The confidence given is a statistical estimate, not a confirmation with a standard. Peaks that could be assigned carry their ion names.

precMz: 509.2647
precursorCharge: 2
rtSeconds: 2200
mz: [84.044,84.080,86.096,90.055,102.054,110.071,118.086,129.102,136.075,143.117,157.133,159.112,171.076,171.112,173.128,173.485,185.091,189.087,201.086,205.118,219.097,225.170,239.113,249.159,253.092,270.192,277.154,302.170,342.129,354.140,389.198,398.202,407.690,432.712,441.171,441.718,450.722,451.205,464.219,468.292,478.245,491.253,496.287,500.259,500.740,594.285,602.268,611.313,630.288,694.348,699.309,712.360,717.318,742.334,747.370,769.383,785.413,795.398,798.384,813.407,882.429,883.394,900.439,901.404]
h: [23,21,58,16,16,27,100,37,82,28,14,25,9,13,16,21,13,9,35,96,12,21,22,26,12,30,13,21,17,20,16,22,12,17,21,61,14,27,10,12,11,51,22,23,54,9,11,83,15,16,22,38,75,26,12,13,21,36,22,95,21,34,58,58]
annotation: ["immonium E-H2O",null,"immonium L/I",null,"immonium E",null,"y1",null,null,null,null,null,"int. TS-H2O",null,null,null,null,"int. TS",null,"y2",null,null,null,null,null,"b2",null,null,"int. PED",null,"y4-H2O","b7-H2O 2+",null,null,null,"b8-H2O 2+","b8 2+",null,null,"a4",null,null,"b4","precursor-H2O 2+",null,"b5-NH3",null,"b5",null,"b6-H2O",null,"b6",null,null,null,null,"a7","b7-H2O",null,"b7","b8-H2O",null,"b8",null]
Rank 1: RLPEDTTSV, 99%
Mods: none; Bond coverage: 6 of 8; From protein: Protein furry homolog-like (FRYL, O94915); Measured neutral mass: 1016.515 Da; Residues the ladder does not order: R1-L2, P3-E4
Likely interfering peptide: YLTHDSPSV (2+), giving b2 277.154, y3 302.170, b5 630.288, b6 717.318, y7 742.334, b8 901.404

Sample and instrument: The sample was sourced from Homo sapiens. Conditions of this sample: run type: fraction series; strain: SK-N-MC expressing HLA-A*02:01; material: cells; health: Ewing sarcoma; treatment: interferon gamma; dose: 100 IU/mL; time: 24 h; extract: HLA class I peptides (bb7.2 immunoprecipitation); fraction: 2. Protease: none. Data were collected with HCD fragmentation on Orbitrap Fusion.